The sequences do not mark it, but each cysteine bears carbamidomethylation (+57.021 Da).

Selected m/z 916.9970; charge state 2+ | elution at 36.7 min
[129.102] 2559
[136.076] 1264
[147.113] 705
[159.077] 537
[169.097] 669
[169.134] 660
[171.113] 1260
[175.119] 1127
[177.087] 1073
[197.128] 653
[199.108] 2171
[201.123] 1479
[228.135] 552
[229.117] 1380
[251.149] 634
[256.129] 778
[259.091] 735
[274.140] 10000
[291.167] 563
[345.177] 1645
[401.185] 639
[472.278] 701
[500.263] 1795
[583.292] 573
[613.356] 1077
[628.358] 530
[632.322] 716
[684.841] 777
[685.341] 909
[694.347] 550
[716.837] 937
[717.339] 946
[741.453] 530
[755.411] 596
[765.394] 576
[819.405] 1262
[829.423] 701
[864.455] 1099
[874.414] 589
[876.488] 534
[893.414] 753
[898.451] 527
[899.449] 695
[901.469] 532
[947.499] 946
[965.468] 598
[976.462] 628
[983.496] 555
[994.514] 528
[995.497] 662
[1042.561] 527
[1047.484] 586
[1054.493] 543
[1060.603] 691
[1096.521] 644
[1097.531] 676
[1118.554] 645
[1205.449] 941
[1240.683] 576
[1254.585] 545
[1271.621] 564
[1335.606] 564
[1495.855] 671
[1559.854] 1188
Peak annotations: 177.09 -> y2 +TG; 274.14 -> y3 +P; 345.18 -> y4 +A; 995.50 -> y10; 229.12 -> b2 +VE; 613.36 -> b6; 741.45 -> b7 +K; 1042.56 -> b10 +PGM(ox); 1240.68 -> b12 +VV; 1559.85 -> b15 +TFA; 159.08 -> y2-18; 256.13 -> y3-18; 1495.86 -> b15-64; 201.12 -> a2; 401.19 -> internal PGM(ox)V
Sequences that fit:
* VETGILKPGM(ox)VVTFAPTG (65%)
* VETGILKP(ox)GMVVTFAPTG (30%)
The doubt is over which residue is modified.

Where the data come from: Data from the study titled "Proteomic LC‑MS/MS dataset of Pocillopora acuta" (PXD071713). Origin (species): Pocillopora acuta. Sample details: material: whole larvae (pool of 10); time: stage 4 settler. The digest was prepared with trypsin. Instrument: Q Exactive HF (fragmentation by HCD).